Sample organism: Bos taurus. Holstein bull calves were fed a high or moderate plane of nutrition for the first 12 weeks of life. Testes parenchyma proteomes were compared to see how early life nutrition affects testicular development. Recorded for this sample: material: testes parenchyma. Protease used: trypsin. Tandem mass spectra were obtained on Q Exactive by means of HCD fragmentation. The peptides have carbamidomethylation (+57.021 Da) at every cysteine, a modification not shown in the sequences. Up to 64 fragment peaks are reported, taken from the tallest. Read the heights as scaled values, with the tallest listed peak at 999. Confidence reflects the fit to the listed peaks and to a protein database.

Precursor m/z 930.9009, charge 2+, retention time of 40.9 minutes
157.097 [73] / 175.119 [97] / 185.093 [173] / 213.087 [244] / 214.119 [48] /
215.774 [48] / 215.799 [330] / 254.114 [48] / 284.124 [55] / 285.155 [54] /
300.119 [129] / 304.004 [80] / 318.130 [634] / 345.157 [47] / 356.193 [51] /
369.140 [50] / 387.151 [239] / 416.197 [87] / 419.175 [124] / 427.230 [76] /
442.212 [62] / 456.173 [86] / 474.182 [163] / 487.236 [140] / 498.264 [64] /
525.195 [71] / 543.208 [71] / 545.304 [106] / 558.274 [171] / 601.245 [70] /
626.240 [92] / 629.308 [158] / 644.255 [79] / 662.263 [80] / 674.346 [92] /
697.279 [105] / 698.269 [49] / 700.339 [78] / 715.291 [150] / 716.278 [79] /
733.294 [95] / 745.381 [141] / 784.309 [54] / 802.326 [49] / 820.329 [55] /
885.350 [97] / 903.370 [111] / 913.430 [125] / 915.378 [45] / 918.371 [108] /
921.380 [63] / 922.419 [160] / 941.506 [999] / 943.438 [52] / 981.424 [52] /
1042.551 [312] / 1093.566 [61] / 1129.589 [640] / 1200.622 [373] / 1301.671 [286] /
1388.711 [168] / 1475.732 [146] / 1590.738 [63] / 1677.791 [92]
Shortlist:
- AAAMAAAAAQDPADSETPDS - 99%
Molecular formula: C74H117N21O33S; Calculated mass: 1859.7843 Da; Precursor mass error: +1.6 ppm; Intensity explained: 20%; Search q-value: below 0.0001; Protein's organism: Bos taurus; Precursor neutral mass: 1859.787 Da; Residues whose order the peaks leave open: Q10-D11, P12-E16, P18-S20
Fragment matches:
b3: 214.119
y3-H2O: 300.119
y3: 318.130
b4: 345.157
b5: 416.197
y4: 419.175
b6: 487.236
b7: 558.274
b8: 629.308
b9: 700.339
y9: 918.371
b11: 943.438
Likely also present: SPSDSSTASTPVAEQIER (2+), giving y1 175.119, b2 185.093, b4 387.151, b5 474.182, y4 545.304, b7 662.263, y5 674.346, y6 745.381, b9 820.329, b10 921.380, y8 941.506, y9 1042.551, y10 1129.589, y11 1200.622, y12 1301.671, y13 1388.711, y14 1475.732, y16 1677.791